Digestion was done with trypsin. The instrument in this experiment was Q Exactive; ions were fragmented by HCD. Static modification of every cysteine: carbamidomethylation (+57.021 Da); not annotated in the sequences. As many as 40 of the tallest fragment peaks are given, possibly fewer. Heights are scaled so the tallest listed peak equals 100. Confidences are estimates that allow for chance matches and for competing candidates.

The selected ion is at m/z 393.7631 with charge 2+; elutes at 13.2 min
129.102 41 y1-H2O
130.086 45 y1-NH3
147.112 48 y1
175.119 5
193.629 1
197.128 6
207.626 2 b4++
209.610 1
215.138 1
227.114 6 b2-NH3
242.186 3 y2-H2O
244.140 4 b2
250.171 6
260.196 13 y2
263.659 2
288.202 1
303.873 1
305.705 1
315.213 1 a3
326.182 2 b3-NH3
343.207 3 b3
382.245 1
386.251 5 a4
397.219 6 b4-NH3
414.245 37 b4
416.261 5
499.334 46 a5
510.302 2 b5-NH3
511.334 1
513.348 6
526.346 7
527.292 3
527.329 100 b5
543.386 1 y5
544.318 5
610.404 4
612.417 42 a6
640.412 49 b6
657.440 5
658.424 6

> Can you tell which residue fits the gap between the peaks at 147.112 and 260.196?
The peaks are 113.084 apart, matching leucine or isoleucine (L/I) with residue mass 113.084.

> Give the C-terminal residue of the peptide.
Lysine [K].

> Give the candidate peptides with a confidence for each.
SRVAILK - almost certain

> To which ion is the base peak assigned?
The annotation at m/z 527.329 is b5, which stands for the first 5 residues (SRVAI), charge 1+.

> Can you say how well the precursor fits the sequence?
The mass error is -0.9 ppm, as the calculated m/z is 393.7634.